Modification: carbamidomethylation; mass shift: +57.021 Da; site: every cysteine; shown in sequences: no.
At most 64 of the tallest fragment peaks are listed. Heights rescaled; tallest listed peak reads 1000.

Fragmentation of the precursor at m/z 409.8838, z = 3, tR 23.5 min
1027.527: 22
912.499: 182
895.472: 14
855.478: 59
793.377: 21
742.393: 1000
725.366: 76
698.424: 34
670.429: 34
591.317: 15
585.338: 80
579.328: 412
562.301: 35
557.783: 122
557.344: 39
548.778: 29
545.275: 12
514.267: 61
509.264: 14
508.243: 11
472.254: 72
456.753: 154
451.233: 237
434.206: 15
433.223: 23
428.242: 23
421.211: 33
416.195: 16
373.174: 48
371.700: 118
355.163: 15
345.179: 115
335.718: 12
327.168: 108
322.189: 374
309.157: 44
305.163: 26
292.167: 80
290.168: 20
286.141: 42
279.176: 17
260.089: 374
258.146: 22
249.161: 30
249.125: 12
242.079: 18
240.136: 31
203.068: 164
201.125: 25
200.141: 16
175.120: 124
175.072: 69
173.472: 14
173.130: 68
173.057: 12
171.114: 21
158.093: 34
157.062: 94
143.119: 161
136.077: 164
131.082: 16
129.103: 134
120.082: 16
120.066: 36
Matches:
1. ISDGIYKEFR, 0.99
Modified residues: none
Monoisotopic mass: 1226.6295 Da
Share of listed intensity explained: 84%
Backbone bonds with an ion: 9 of 9
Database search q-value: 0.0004
Source protein: S-layer protein (KsCSTR_09970, A0A6G7GLF5)
Protein positions: 751-760
Observed mass: 1226.630 Da
Residues whose order the peaks leave open: none
Peaks accounted for: y(5) at 742.39; y(4) at 579.33; SDG internal at 260.09; y(2) at 322.19; y(3) at 451.23; y(7) at 912.50; Y immonium at 136.08; SD internal at 203.07; GI-CO internal at 143.12; y(7)++ at 456.75; y(1) at 175.12; y(9)++ at 557.78; y(5)++ at 371.70; a(4) at 345.18; YK internal at 292.17; y(5)-NH3 at 725.37; SD-CO internal at 175.07; a(2) at 173.13; y(8)++ at 514.27; y(6) at 855.48; b(4) at 373.17; DGI internal at 286.14; y(4)-NH3 at 562.30; y(1)-NH3 at 158.09; YKE internal at 421.21; KE-H2O internal at 240.14; y(9)-H2O++ at 548.78; y(2)-NH3 at 305.16; b(2) at 201.13; y(3)-H2O at 433.22; y(6)++ at 428.24; KE internal at 258.15; y(8) at 1027.53; GI internal at 171.11; y(4)++ at 290.17; SDG-H2O internal at 242.08; F immonium at 120.08; y(3)-NH3 at 434.21; b(4)-H2O at 355.16; y(7)-NH3 at 895.47; DG internal at 173.06

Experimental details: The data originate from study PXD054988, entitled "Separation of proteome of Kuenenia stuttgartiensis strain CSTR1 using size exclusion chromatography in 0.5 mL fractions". The sample derives from Candidatus Kuenenia stuttgartensis. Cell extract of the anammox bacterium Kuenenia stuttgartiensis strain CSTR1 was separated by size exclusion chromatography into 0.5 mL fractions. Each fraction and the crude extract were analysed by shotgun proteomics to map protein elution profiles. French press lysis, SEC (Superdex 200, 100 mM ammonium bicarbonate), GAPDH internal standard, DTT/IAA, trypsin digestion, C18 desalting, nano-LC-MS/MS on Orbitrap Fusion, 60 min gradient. Experimental condition: run type: fraction series; strain: CSTR1; material: cell extract; extract: size exclusion fraction F4 (0.5 mL); fraction: F4. The digest was prepared with trypsin. Acquired on Orbitrap Fusion with HCD.